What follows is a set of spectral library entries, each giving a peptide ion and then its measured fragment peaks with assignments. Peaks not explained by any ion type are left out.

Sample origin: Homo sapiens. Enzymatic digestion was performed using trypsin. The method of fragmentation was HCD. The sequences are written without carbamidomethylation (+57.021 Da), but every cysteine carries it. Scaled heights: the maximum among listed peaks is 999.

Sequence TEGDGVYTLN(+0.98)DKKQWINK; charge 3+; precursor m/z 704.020
129.1021;148 = y1-H2O
136.0758;134 = imm(Y)
147.1130;40 = y1
203.1027;999 = a2
213.0874;57 = b2-H2O
230.0771;100 = int. GDG
231.0974;346 = b2
244.1301;85 = y2-NH3
261.1559;256 = y2
270.1083;150 = b3-H2O
329.1452;127 = int. GDGV
374.2403;98 = y3
442.1561;56 = b5-H2O
542.3047;874 = y4-H2O
560.3180;75 = y4
688.3768;62 = y5
776.4174;131 = y12^2+
816.4717;76 = y6
911.9692;54 = y15^2+
912.4786;81 = y15^2+ 13C
940.4800;57 = y16^2+
944.5592;62 = y7
1174.6136;110 = y9
1287.6985;60 = y10
1388.7476;139 = y11
1551.7970;62 = y12
Conf.: almost certain, 99%

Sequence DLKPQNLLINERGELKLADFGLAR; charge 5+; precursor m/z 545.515
120.0818;167 = imm(F)
143.1188;162 = int. GL-CO
157.1353;96 = int. LA-CO
158.0936;63 = y1-NH3
171.1137;88 = int. GL
175.1205;99 = y1
185.1297;105 = int. LA
199.1816;206 = int. LL-CO
201.1246;981 = a2
226.1207;98 = int. PQ
226.1566;70 = int. KP
227.1771;74 = int. LL
229.1187;172 = b2
246.1579;82 = y2
340.1637;134 = int. PQN
348.6902;109 = b6^2+
359.2433;71 = y3
416.2642;356 = y4
468.2583;151 = int. KPQN
495.7954;91 = y9^2+
552.3378;139 = y10^2+
563.3337;718 = y5
563.6451;238 = y15^3+
582.3292;226 = b5
601.3401;999 = y16^3+
639.0336;795 = y17^3+
676.7319;130 = y18^3+
678.3598;515 = y6
696.3716;632 = b6
709.4017;51 = b12-NH3^2+
749.3980;795 = y7
792.4376;100 = b7-NH3
809.4535;191 = b7
844.9653;135 = y15^2+
845.4637;179 = y8-NH3
862.4832;513 = y8
901.5020;147 = y16^2+
Conf.: almost certain, 99%